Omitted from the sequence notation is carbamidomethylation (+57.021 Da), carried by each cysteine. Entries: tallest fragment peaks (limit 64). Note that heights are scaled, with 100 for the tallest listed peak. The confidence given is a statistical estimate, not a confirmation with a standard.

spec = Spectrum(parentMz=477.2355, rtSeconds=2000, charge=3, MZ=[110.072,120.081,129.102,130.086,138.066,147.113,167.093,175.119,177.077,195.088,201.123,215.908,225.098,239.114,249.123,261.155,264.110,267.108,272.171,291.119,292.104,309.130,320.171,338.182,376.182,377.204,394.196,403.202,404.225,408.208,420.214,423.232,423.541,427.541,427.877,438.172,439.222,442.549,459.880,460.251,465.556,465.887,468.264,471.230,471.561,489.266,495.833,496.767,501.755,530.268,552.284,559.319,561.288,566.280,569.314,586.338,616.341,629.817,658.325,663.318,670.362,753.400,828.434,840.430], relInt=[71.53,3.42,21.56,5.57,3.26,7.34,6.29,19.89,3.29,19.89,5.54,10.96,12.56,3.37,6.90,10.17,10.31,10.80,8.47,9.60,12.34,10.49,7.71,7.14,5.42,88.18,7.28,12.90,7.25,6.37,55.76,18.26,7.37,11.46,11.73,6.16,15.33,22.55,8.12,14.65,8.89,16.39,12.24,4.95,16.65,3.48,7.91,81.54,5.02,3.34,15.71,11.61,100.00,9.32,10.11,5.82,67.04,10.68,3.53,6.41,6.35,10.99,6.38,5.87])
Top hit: NGHEFGTTTGRPR (99%)
Chemical formula: C59H92N22O20
Measured neutral mass: 1428.685 Da
Stretches of unproven order: G6-T8, T9-R11
Explained peaks: y10++ (561.288); y9++ (496.767); immonium H (110.072); y11+++ (420.214); y1 (175.119); int GH (195.088); y8++ (423.232); p-NH3+++ (471.561); y10-H2O++ (552.284); y12+++ (439.222); b3-NH3 (292.104); y4-NH3 (468.264); int HE (267.108); y11++ (629.817); b3 (309.130); y5-NH3 (569.314); b3-H2O (291.119); y2 (272.171); y8-NH3 (828.434); y6-NH3 (670.362); int GH-CO (167.093); b4 (438.172); y5 (586.338); p-H2O+++ (471.230); y12++ (658.325); immonium F (120.081); int HE-CO (239.114)

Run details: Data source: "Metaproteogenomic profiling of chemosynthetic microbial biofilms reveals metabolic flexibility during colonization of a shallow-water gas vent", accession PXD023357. Recorded for this sample: organism: microbial mat metagenome (Epsilon- and Gammaproteobacteria); material: filamentous microbial biofilm; setting: shallow-water marine gas vent, about 3 m depth; extract: total protein, Laemmli buffer and urea, in-gel trypsin digest; method: label-free nanoLC-MS/MS, C18, Q Exactive HF, data-dependent acquisition. Protease for the digest: trypsin.